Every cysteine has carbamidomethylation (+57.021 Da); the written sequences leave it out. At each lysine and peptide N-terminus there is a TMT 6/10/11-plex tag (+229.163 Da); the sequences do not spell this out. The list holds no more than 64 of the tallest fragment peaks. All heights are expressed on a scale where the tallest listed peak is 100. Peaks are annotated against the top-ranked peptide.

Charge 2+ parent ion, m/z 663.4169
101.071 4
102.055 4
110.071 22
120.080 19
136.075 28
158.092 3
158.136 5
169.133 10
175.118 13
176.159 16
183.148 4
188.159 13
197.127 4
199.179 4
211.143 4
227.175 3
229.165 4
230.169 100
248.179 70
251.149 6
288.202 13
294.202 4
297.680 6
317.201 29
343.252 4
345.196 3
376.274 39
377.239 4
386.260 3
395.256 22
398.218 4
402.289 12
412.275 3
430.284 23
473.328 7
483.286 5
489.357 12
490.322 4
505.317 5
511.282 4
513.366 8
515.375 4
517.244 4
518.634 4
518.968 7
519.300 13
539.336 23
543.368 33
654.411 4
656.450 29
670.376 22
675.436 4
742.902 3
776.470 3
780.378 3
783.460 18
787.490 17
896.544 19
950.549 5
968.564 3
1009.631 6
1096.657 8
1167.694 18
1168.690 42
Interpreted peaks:
mz,ion
376.274,y1
539.336,y2
670.376,y3
783.460,y4
896.544,y5
1009.631,y6
505.317,y6++
317.201,b1
430.284,b2
543.368,b3
656.450,b4
787.490,b5
950.549,b6
412.275,b2-H2O
402.289,a2
515.375,a3
654.411,precursor-H2O++
136.075,immonium Y
230.169,tag ion
Candidate sequences:
1. SILLMYK	confident
Mods: only the fixed ones
Elemental formula: C57[13C]8H110N10[15N]2O14S
Monoisotopic mass: 1324.8194 Da
Precursor error: -0.1 ppm
Order not shown by the fragments: none

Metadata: The biological material was derived from Nematostella vectensis. Recorded for this sample: material: decellularized mesoglea (extracellular matrix). Protease for the digest: trypsin. For these measurements the instrument was Q Exactive.